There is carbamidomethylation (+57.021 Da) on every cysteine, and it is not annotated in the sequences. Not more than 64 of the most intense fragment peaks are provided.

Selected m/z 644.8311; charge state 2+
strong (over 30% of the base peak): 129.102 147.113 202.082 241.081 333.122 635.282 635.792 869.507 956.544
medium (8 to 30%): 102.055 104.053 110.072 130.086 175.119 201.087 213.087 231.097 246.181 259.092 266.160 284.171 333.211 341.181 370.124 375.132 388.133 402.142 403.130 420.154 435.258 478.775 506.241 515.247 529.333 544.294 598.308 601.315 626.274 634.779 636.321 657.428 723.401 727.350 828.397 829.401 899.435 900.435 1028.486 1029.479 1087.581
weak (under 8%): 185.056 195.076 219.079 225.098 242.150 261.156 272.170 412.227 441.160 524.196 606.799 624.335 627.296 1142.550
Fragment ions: 147.113 y1 +K | 246.181 y2 +V | 333.211 y3 +S | 529.333 y5 +PV | 657.428 y6 +K | 869.507 y8 +PD | 435.258 y8^2+ | 956.544 y9 +S | 478.775 y9^2+ | 1087.581 y10 +M | 544.294 y10^2+ | 601.315 y11^2+ +N | 202.082 b2 +SN | 333.122 b3 +M | 420.154 b4 +S | 1142.550 b11 | 129.102 y1-H2O | 130.086 y1-NH3 | 185.056 b2-NH3 | 402.142 b4-H2O | 403.130 b4-NH3 | 636.321 precursor-NH3^2+ | 213.087 int. PD | 219.079 int. MS | 341.181 int. PDK | 624.335 int. PDKPVS | 104.053 imm(M)
Possible sequences:
* SNMSPDKPVSVK: near certain
Monoisotopic mass: 1287.6493 Da
Precursor error: -1.3 ppm
Share of listed intensity explained: 50%
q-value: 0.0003
Probable co-eluting peptide: EEEATEWQHK, 2+, precursor 643.79. Ions: 259.092 b2 | 284.171 y2 | 388.133 b3 | 412.227 y3 | 598.308 y4 | 727.350 y5 | 828.397 y6 | 899.435 y7

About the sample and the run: Biological source: Homo sapiens. Sample conditions: strain: HEK293T; material: TRIM72-bound microvesicle fraction (size exclusion chromatography); genotype: overexpression of 2xStrep-tagged human TRIM72; time: 48 h after transfection; extract: streptactin affinity purification and size exclusion fraction, FASP digest. Enzyme: trypsin. Acquisition: HCD on Q Exactive.